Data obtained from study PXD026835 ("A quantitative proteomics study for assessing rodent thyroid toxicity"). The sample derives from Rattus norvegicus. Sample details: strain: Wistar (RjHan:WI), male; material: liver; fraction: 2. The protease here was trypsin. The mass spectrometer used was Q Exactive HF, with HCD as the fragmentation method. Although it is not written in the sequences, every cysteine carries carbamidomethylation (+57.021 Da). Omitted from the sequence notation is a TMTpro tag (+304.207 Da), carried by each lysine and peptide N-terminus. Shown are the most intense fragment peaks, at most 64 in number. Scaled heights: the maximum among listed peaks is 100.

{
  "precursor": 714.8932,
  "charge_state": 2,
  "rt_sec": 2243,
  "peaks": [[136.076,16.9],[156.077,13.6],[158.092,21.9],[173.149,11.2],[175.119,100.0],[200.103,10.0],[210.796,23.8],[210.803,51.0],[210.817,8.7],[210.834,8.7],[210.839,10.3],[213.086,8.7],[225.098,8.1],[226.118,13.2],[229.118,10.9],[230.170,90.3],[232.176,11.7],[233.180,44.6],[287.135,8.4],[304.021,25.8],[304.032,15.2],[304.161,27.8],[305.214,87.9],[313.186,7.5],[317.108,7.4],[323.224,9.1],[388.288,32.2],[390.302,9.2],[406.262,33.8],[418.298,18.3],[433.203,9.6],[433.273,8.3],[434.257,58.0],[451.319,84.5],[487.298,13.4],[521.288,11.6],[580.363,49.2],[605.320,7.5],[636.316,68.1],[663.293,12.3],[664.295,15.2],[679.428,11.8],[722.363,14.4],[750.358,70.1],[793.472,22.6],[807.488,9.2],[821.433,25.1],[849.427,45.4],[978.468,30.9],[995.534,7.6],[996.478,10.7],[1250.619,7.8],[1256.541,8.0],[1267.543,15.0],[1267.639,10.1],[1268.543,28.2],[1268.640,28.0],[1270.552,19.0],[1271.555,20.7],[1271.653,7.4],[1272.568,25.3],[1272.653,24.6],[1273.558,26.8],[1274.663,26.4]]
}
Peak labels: 305.214 intact tag; 317.108 SDN internal; 406.262 a1; 434.257 b1; 451.319 y1; 521.288 b2; 580.363 y2; 636.316 b3; 679.428 y3; 722.363 a4; 750.358 b4; 793.472 y4; 821.433 a5; 849.427 b5; 978.468 b6; 995.534 y6
Potential peptides: {"ESDNVEK": "99%"}
PTMs: only the fixed ones
Precursor error: -2.4 ppm
Intensity explained: 40%
Bonds covered: 6 of 6
Protein: Ras-related protein Rab-30 (Rab30, A6I665)
Position in protein: 155-161